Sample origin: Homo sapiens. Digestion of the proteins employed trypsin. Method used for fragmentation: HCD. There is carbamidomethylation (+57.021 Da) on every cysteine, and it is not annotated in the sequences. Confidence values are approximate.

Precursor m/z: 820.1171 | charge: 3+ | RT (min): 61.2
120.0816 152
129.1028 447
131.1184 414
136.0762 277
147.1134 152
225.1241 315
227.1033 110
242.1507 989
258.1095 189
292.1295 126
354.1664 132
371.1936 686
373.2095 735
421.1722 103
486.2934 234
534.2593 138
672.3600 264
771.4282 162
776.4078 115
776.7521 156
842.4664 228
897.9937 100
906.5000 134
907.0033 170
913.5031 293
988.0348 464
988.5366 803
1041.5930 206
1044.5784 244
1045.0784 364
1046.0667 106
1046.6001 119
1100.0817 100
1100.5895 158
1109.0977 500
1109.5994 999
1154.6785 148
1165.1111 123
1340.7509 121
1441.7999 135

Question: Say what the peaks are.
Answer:
147.1134 → y1 +K
373.2095 → y3 +PE
486.2934 → y4 +L
672.3600 → y6 +GE
771.4282 → y7 +V
842.4664 → y8 +A
913.5031 → y9 +A
1041.5930 → y10 +K
1154.6785 → y11 +L
1340.7509 → y12 +W
1441.7999 → y13 +T
906.5000 → y16^2 +QEL
988.0348 → y17^2 +Y
1044.5784 → y18^2 +I
1109.0977 → y19^2 +E
242.1507 → b2 +LQ
371.1936 → b3 +E
129.1028 → y1-H2O
897.9937 → y16-NH3^2
1100.5895 → y19-NH3^2
225.1241 → b2-NH3
354.1664 → b3-NH3
227.1033 → internal PE
258.1095 → internal QE
292.1295 → internal YQ
421.1722 → internal YQE
534.2593 → internal QEIY
136.0762 → Imm-Y
907.0033 → y16^2 isotope
988.5366 → y17^2 isotope
1045.0784 → y18^2 isotope
1109.5994 → y19^2 isotope

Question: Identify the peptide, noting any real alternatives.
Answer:
  LQEIYQELTWLKAAVGELPEK, 99%